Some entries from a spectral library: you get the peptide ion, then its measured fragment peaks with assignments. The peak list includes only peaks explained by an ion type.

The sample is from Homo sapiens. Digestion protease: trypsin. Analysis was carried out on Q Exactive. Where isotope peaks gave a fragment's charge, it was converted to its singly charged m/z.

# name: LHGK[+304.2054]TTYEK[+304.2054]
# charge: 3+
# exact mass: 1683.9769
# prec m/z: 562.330
Mass	I(rel)	ion
110.072	100	imm. H
136.076	19	imm. Y
251.151	42	b2+
305.212	45	cleaved tag
451.319	29	y1+
743.428	22	y3+
1434.842	47	y7+
1571.905	43	y8+
Confidence: very strong

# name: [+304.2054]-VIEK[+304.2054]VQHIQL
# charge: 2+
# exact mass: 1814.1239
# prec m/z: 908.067
Mass	I(rel)	ion
110.072	74	imm. H
305.210	66	cleaved tag
404.280	99	b1+
517.366	25	b2+
1305.839	27	b6+
1414.901	36	a7+
1442.897	100	b7+
1555.979	45	b8+
1684.036	52	b9+
Confidence: very strong